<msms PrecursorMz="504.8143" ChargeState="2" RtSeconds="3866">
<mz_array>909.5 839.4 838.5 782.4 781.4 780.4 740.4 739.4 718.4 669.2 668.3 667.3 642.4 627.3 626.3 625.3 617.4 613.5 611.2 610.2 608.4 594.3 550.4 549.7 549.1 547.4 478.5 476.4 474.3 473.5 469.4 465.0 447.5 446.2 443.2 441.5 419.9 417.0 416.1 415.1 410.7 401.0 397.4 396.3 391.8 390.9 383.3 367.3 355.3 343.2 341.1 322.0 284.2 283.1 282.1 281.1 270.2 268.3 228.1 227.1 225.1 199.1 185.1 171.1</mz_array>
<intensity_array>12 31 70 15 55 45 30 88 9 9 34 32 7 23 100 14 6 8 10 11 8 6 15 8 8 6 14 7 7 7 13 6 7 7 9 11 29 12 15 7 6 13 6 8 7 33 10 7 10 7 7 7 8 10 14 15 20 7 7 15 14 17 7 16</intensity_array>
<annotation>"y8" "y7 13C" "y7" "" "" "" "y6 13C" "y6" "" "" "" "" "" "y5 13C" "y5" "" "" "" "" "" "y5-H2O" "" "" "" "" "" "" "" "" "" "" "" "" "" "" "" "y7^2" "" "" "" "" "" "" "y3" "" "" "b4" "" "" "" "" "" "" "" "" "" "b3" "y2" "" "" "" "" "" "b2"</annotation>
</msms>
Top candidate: VAVLETQLK[Label:13C(6)15N(2)]
ID confidence: 99%
Molecular formula: C39[13C]6H81N9[15N]2O14; Calculated mass: 1007.6106 Da; Error: +3.4 ppm; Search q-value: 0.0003; Taxon: Homo sapiens; Measured neutral mass: 1007.614 Da; Residues the ladder does not order: E5-T6, L8-K9

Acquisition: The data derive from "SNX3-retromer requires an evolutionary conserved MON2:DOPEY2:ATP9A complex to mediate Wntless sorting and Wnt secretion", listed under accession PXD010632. In terms of species, the sample is from Homo sapiens. Experimental condition: strain: RPE-1; material: cell lysate; extract: GFP nanotrap immunoprecipitation; silac channels: GFP (light), GFP-SNX3 (medium), GFP-SNX12 (heavy). The proteins underwent trypsin digestion. Data were collected with CID fragmentation on LTQ Orbitrap Velos. Fragment masses are of low resolution, good to about 0.5 m/z.